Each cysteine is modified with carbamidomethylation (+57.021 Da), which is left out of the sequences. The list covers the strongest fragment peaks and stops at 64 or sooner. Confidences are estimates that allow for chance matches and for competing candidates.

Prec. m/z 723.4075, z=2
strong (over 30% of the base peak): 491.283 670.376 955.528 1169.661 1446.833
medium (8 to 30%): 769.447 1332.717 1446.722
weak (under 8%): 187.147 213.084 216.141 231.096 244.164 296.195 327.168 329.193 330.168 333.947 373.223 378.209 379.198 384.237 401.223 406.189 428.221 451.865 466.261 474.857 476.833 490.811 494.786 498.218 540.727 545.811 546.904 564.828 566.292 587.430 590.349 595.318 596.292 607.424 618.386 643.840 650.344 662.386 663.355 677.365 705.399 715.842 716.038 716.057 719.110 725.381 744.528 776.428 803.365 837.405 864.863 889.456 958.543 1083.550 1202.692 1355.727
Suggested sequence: IYK[hydroxyisobutyryl]WVPVTEPK, probability 90%
Error: +2.7 ppm
Intensity explained: 50%
Protein match: B-cell CLL/lymphoma 7 protein family member A (Bcl7a, Q9CXE2)
Precursor neutral mass: 1444.800 Da
Peaks accounted for:
ion	m/z
y2	244.164
y6	670.376
y7	769.447
y8	955.528
y9	1169.661
y10	1332.717
b3	491.283
b4	677.365
b5	776.428
b10++	650.344
int(TE)	231.096
int(VPV)	296.195
int(VTE)	330.168

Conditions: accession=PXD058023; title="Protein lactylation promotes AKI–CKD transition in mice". Material from Mus musculus was analysed. The sample: material: kidney. Digestion was done with trypsin. The peptides were measured on timsTOF Pro. The software merged each recognised isotope cluster into one peak at charge 1.